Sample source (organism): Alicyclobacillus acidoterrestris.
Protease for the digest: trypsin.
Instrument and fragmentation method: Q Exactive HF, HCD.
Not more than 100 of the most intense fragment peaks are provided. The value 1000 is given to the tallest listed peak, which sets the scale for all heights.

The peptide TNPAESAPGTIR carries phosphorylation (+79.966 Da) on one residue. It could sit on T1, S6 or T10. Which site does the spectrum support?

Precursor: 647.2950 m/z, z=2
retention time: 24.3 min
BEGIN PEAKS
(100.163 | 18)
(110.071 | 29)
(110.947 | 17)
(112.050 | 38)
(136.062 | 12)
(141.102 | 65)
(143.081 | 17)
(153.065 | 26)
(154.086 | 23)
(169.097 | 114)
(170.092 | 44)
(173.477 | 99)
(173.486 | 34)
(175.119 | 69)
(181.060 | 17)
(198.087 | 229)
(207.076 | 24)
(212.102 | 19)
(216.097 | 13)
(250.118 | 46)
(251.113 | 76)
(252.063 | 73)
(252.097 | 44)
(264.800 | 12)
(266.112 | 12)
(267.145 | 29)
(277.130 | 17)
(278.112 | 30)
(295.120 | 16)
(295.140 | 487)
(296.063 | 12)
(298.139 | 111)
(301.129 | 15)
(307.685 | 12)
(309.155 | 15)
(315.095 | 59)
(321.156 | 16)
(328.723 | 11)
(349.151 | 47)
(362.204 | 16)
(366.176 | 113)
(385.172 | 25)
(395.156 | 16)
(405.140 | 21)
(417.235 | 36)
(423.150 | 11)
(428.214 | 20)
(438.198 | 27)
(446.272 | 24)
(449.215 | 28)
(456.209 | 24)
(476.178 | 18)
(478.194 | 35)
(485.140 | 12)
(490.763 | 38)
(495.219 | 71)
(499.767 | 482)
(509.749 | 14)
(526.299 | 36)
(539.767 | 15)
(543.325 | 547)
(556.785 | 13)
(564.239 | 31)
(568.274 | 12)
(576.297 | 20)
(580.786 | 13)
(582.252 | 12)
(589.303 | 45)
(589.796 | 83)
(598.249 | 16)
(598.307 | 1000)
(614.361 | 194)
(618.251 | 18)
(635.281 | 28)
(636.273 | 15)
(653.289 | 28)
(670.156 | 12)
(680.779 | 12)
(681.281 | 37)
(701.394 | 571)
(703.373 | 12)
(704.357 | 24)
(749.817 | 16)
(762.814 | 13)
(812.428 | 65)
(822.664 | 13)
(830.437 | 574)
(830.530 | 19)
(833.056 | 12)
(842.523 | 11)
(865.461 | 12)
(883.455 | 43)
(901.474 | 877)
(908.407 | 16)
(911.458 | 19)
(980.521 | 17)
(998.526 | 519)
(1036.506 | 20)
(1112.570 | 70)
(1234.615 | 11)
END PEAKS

Agreement with y7 at 701.394, y8 at 830.437 and y9 at 901.474 is found for T1 but not for S6. The signal assigned to y7 at 701.394, y8 at 830.437 and y9 at 901.474 is compatible with T1 and not with T10. The modification is assigned to T1: T(ph)NPAESAPGTIR.

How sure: 99%
Annotation: 175.119 -> y1 | 446.272 -> y4 | 543.325 -> y5 | 614.361 -> y6 | 307.685 -> y6^2+ | 701.394 -> y7 | 830.437 -> y8 | 901.474 -> y9 | 998.526 -> y10 | 499.767 -> y10^2+ | 1112.570 -> y11 | 556.785 -> y11^2+ | 296.063 -> b2 | 526.299 -> y5-17 | 812.428 -> y8-18 | 883.455 -> y9-18 | 980.521 -> y10-18 | 490.763 -> y10-18^2+ | 198.087 -> b2-98 | 295.140 -> b3-98 | 366.176 -> b4-98 | 495.219 -> b5-98 | 582.252 -> b6-98 | 653.289 -> b7-98 | 908.407 -> b10-98 | 598.307 -> precursor-98^2+ | 141.102 -> internal PA-28 | 169.097 -> internal PA | 212.102 -> internal NP | 298.139 -> internal PAE | 385.172 -> internal PAES | 456.209 -> internal PAESA